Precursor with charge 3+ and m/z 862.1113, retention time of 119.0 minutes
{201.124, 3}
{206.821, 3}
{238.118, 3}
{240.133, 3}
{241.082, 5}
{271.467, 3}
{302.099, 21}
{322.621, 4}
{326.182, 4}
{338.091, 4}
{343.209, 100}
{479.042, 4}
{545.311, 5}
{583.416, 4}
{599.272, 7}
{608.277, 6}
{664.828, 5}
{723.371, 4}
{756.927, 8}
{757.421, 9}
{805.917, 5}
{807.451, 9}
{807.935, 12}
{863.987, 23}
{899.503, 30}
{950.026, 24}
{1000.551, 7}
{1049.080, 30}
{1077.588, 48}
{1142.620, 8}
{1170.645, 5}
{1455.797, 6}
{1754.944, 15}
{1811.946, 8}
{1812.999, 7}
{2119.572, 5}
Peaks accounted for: y3 +PAR = 343.209, y10^2+ = 545.311, y13^2+ +FLY = 756.927, y14^2+ +T = 807.451, y15^2+ +L = 863.987, y16^2+ +A = 899.503, y17^2+ +T = 950.026, y18^2+ +T = 1000.551, y19^2+ +P = 1049.080, y20^2+ +G = 1077.588, b3 +DGE = 302.099, y3-NH3 = 326.182
Leading candidate: DGEEGPTTALTFLYLPRPPADPAR (secure, 99%)
Mods: none; Molecular formula: C116H178N30O37; Error: +5.9 ppm; Source protein: Solute carrier family 12 member 9 (Slc12a9, Q99MR3); Taxon: Mus musculus; Measured neutral mass: 2583.312 Da; Stretches of unproven order: D1-E3, F12-Y14, L15-D21, P22-R24

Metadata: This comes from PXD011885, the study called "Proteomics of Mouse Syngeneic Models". Sample source (organism): Mus musculus. The sample: strain: 4T1; tumor type: breast cancer; extract: membrane-enriched fraction. Digestion enzyme: trypsin. Acquired on Q Exactive with HCD.